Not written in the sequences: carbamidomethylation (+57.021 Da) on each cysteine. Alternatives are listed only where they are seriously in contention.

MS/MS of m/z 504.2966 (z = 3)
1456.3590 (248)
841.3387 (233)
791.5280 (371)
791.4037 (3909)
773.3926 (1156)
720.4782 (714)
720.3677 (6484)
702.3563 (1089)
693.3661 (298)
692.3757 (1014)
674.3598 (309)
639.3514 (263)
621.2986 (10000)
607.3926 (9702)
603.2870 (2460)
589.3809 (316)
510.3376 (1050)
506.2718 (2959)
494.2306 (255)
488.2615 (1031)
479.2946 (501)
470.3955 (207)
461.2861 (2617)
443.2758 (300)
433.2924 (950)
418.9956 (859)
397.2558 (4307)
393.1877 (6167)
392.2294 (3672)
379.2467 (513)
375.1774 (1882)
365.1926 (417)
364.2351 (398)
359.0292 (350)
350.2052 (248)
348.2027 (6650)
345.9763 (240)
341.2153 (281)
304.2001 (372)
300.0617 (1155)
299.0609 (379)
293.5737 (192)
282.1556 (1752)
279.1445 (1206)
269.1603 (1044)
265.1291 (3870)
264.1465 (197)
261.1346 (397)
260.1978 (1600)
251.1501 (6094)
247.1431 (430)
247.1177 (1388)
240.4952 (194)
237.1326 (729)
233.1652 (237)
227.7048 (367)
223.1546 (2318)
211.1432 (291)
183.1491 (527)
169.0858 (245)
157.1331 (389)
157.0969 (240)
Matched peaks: 260.1978: y2 +LK, 397.2558: y3 +H, 510.3376: y4 +L, 607.3926: y5 +P, 304.2001: y5^2, 720.4782: y6 +I, 265.1291: b2 +[Formyl]-VH, 393.1877: b3 +Q, 506.2718: b4 +L, 621.2986: b5 +D, 720.3677: b6 +V, 791.4037: b7 +A, 379.2467: y3-H2O, 247.1177: b2-H2O, 375.1774: b3-H2O, 488.2615: b4-H2O, 603.2870: b5-H2O, 702.3563: b6-H2O, 773.3926: b7-H2O, 237.1326: a2, 365.1926: a3, 692.3757: a6, 183.1491: internal-IP-CO, 211.1432: internal-IP, 223.1546: internal-LH-CO, 251.1501: internal-LH, 348.2027: internal-PLH, 364.2351: internal-LHL, 461.2861: internal-IPLH
Peptide candidates: {"[Formyl]-VHQLDVAIPLHLK": "fairly confident"}
Error: +0.8 ppm; Intensity explained: 82%; Bonds covered: 10 of 12; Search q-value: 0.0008; From protein: Regulator of nonsense transcripts 2 (Upf2, A2AT37); Taxon: Mus musculus; Order taken from the database: V1-H2, L12-K13

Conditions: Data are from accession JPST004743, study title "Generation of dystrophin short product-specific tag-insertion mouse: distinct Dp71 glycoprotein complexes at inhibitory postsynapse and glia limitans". Source species: Mus musculus. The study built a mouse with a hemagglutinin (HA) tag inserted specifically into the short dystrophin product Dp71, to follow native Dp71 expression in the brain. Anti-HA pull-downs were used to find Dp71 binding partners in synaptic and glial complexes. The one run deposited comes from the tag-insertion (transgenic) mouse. Digestion protease: trypsin. The measurements used Q Exactive as the mass spectrometer and HCD for fragmentation.